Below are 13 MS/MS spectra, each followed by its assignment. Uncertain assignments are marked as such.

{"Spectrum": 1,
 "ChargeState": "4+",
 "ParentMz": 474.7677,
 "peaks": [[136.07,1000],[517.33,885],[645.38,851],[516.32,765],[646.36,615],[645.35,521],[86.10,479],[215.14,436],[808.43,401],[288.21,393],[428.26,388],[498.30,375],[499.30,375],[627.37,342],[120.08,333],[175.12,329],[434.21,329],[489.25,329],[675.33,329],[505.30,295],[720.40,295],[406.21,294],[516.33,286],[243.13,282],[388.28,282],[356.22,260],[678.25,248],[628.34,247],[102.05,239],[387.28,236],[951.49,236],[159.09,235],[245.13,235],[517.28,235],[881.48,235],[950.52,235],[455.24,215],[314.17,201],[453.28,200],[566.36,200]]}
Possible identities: {"RYNVPFLTFINKLDR": 0.60, "other": 0.40}
Observed mass: 1895.042 Da
Labelled peaks: imm L/I (86.10), imm F (120.08), imm Y (136.07), y1 (175.12), b3 (434.21), y5-NH3 (628.34), y5 (645.38)

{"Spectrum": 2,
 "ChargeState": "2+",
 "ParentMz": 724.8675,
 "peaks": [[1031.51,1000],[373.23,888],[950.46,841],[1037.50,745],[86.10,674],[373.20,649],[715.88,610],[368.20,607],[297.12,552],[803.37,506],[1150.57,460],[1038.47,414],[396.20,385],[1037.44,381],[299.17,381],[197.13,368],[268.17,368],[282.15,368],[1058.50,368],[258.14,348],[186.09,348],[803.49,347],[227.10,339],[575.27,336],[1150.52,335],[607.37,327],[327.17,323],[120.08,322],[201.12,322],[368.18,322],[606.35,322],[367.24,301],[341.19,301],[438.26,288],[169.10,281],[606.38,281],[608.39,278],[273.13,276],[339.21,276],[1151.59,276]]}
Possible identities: {"QGILSFDLSDPEK": 0.99}
Error: +0.7 ppm; Cleavages seen: 7 of 12; From protein: Trafficking protein particle complex subunit 11 (TRAPPC11, Q7Z392); Residues: 399-411; Observed mass: 1447.720 Da
Labelled peaks: imm L/I (86.10), imm F (120.08), b2 (186.09), b3 (299.17), y3 (373.20), y5 (575.27), precursor-H2O++ (715.88), y7 (803.37), y8 (950.46), y9 (1037.50), b10-H2O (1058.50), y10 (1150.57)

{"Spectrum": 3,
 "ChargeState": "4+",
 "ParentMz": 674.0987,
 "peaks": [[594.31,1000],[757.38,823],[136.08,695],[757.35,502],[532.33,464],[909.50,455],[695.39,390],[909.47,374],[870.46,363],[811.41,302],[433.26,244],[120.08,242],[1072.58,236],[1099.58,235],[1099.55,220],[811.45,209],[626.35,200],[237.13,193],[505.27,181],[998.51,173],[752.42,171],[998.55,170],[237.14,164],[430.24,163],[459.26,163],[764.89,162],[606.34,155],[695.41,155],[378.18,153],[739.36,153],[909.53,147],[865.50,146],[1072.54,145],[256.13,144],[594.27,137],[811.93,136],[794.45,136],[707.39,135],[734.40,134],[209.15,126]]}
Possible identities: {"HVPVVYVDYPGPASLTQIYGTFNR": 0.99}
Error: +0.3 ppm; Cleavages seen: 12 of 23; From protein: Cytoplasmic dynein 1 heavy chain 1 (DYNC1H1, Q14204); Residues: 2730-2753; Observed mass: 2692.366 Da
Labelled peaks: imm F (120.08), imm Y (136.08), b2 (237.13), int(PAS) (256.13), b4 (433.26), int(PVVY) (459.26), b5 (532.33), y5 (594.31), b6 (695.39), y6-H2O (739.36), y6 (757.35), b7 (794.45), y15++ (811.41), y7 (870.46), b8 (909.47), y8 (998.51), b9 (1072.54), y9 (1099.55)

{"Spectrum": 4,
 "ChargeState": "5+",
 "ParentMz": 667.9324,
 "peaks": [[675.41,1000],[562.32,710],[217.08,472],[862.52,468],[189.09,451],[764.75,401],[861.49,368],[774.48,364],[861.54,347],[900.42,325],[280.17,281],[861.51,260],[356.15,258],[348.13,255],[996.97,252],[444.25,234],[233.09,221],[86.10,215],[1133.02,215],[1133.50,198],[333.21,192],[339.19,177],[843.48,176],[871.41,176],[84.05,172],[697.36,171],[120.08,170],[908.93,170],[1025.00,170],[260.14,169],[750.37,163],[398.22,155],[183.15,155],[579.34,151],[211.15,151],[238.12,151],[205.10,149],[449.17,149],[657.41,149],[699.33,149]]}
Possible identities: {"SEMTPEELQKREEEEFNTGPLSVLTQSVK": 0.90}
Error: +0.5 ppm; Cleavages seen: 10 of 28; From protein: Small nuclear ribonucleoprotein Sm D2 (SNRPD2, P62316); Residues: 9-37; Observed mass: 3334.626 Da
Labelled peaks: imm E-H2O (84.05), imm L/I (86.10), imm F (120.08), int(PL-CO) (183.15), a2 (189.09), int(PL) (211.15), b2 (217.08), y3 (333.21), b3 (348.13), y4-NH3 (444.25), b4 (449.17), y5 (562.32), y6-H2O (657.41), y6 (675.41), y7 (774.48), y8-H2O (843.48), y8 (861.51), b16++ (996.97), b19++ (1133.02)

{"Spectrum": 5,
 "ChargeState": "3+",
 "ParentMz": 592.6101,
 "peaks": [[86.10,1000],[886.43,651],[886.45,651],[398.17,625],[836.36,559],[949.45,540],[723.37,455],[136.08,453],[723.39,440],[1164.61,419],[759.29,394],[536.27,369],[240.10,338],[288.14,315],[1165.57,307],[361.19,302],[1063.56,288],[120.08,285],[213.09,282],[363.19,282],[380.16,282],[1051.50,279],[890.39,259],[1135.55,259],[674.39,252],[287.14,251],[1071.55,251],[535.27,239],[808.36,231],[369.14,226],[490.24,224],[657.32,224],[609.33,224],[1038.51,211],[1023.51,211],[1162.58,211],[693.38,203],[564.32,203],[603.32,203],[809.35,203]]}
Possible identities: {"EQEFQDIYNFVESK": 0.90}
Error: +2.0 ppm; Cleavages seen: 4 of 13; From protein: Origin recognition complex subunit 1 (ORC1, Q13415); Residues: 508-521; Observed mass: 1774.808 Da
Labelled peaks: imm L/I (86.10), imm F (120.08), imm Y (136.08), b2-H2O (240.10), int(NFV) (361.19), y3 (363.19), b3-H2O (369.14), y5 (609.33), y6 (723.37), b6-H2O (759.29), y7 (886.43), b7 (890.39)

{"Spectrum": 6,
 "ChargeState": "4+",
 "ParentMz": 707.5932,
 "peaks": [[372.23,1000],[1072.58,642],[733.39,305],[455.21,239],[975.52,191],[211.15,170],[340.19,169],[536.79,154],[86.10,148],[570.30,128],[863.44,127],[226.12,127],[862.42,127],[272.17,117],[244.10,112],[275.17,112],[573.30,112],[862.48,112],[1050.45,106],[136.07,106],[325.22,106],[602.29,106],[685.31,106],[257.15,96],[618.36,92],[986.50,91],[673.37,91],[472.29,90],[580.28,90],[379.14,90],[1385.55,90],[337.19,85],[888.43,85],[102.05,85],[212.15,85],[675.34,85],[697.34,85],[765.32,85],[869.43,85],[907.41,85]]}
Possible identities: {"IGTVSIFHMSDSYSETPLEDFVPQK": 0.90}
Error: +0.5 ppm; Cleavages seen: 8 of 24; From protein: Protein RRP5 homolog (PDCD11, Q14690); Residues: 1255-1279; Observed mass: 2826.344 Da
Labelled peaks: imm L/I (86.10), imm E (102.05), imm Y (136.07), int(PQ) (226.12), y2 (275.17), y3 (372.23), int(PLED) (455.21), y9++ (536.79), y5 (618.36), y6 (733.39), y7 (862.42), y8 (975.52), b9 (986.50), y9 (1072.58)

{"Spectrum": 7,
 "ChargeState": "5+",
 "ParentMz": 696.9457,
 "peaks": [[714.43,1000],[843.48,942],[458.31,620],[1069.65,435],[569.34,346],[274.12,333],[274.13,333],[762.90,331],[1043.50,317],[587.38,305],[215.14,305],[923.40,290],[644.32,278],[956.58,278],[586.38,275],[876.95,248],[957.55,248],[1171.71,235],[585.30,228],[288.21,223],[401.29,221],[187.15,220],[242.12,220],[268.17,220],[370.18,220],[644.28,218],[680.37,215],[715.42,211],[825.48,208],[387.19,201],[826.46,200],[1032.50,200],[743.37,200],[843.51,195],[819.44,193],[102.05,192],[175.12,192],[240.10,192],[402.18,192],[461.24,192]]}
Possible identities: {"LC(cam)QPEGIHIC(cam)DGTEAENTATLTLLEQQGLIR": 0.90}
Error: -3.0 ppm; Cleavages seen: 9 of 30; From protein: Phosphoenolpyruvate carboxykinase [GTP], mitochondrial (PCK2, Q16822); Residues: 54-84; Observed mass: 3479.692 Da
Labelled peaks: imm E (102.05), y1 (175.12), b2 (274.12), y3 (401.29), b3 (402.18), y4 (458.31), y5-NH3 (569.34), y5 (586.38), y6 (714.43), y7 (843.48), y9 (1069.65)

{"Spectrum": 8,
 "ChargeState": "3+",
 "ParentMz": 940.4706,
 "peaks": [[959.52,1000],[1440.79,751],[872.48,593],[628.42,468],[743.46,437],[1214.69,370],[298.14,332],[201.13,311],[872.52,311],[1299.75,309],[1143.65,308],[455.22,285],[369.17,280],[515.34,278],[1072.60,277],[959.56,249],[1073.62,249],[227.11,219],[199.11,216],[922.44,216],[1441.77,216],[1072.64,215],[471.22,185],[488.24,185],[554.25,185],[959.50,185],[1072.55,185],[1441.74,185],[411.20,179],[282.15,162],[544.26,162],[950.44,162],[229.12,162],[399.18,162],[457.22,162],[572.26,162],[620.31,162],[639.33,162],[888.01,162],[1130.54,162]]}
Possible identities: {"EVLDYSTPTTNGTPEAALSEDINLIR": 0.90}
Error: +1.0 ppm; Cleavages seen: 11 of 25; From protein: Signal recognition particle receptor subunit alpha (SRPRA, P08240); Residues: 257-282; Observed mass: 2818.390 Da
Labelled peaks: int(TP) (199.11), a2 (201.13), int(PE) (227.11), b2 (229.12), int(PEA) (298.14), y4 (515.34), b5 (620.31), y5 (628.42), y6 (743.46), y7 (872.48), y8 (959.52), y9 (1072.60), y10 (1143.65), y11 (1214.69), y13 (1440.79)

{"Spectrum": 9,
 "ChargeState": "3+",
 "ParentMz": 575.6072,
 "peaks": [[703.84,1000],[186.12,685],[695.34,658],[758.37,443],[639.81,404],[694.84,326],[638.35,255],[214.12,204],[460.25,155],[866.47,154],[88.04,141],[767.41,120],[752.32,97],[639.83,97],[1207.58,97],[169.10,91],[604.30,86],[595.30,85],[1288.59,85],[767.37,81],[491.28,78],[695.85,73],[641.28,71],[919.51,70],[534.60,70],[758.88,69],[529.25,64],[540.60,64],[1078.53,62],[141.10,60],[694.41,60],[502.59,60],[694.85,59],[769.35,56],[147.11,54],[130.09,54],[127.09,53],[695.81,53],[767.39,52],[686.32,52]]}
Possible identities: none found
Observed mass: 1723.800 Da

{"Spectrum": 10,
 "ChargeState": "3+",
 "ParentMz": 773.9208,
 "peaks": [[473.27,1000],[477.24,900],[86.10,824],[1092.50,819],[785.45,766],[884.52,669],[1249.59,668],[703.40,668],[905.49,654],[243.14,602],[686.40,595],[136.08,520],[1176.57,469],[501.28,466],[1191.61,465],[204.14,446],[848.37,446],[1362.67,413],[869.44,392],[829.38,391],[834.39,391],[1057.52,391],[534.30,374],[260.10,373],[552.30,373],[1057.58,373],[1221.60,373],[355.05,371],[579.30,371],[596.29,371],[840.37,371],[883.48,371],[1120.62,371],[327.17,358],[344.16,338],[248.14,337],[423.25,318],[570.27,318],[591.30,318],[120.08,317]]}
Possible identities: unassigned
Observed mass: 2318.741 Da

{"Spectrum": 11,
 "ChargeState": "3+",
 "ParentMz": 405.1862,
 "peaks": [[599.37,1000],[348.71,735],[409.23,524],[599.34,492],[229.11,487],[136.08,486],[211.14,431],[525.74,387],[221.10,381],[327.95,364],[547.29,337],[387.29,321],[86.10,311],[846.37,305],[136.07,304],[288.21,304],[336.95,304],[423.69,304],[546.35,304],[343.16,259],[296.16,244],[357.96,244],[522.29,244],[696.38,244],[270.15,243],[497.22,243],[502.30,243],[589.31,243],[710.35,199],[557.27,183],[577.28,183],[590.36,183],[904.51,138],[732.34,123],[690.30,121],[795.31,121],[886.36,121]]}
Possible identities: {"YGFNEGHSFR": 0.80, "other": 0.20}
Observed mass: 1212.537 Da
Labelled peaks: y3 (409.23), y7++ (423.69), y8++ (497.22), y9++ (525.74), y6 (732.34)

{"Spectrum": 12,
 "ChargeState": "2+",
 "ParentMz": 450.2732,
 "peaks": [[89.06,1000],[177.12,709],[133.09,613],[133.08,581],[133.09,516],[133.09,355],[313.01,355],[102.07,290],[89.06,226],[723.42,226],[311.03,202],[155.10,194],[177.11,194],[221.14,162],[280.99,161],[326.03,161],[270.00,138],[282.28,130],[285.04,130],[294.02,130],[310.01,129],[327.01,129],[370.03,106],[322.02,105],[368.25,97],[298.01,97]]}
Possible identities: no peptide assigned
Observed mass: 898.532 Da

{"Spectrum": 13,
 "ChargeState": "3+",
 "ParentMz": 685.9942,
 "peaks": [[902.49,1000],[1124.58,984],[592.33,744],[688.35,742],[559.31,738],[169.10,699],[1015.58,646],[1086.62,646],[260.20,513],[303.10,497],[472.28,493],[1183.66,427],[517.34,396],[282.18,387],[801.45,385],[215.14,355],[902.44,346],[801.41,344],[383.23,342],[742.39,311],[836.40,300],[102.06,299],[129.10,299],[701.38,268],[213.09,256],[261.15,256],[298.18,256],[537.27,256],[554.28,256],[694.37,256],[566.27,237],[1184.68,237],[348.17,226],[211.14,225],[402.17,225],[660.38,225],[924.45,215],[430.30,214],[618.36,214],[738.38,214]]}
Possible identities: not identified
Observed mass: 2054.961 Da

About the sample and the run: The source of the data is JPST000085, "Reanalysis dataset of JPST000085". The sample was taken from Homo sapiens. Proteolysis: trypsin. The instrument used was TripleTOF 5600.